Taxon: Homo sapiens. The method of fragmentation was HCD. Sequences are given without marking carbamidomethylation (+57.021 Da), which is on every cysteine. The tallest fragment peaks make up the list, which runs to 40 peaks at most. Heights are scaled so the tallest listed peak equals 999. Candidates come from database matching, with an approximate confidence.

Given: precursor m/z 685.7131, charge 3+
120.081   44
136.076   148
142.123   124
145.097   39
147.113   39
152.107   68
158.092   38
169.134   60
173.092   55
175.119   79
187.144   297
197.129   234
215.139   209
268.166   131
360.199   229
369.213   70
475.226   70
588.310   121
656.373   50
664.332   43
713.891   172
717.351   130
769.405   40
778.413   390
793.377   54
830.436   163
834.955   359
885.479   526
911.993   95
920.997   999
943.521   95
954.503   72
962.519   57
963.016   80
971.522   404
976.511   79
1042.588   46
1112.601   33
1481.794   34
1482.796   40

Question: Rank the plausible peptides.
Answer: LTATIENNRVILEIDNAR - confident

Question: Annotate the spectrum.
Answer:
- y1 +R, 175.119
- y3 +NA, 360.199
- y4 +D, 475.226
- y5 +I, 588.310
- y6 +E, 717.351
- y7 +L, 830.436
- y8 +I, 943.521
- y9 +V, 1042.588
- y12++ +NNR, 713.891
- y13++ +E, 778.413
- y14++ +I, 834.955
- y15++ +T, 885.479
- y16++ +A, 920.997
- y17++ +T, 971.522
- b2 +LT, 215.139
- b10, 1112.601
- y1-NH3, 158.092
- y13-H2O++, 769.405
- y16-H2O++, 911.993
- y17-H2O++, 962.519
- y17-NH3++, 963.016
- b2-H2O, 197.129
- b3-H2O, 268.166
- b4-H2O, 369.213
- a2, 187.144
- int TA-CO, 145.097
- int TA, 173.092

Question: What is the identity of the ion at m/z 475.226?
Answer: Ion: y4. m/z: 475.226. Corresponds to the last 4 residues (DNAR), charge 1+.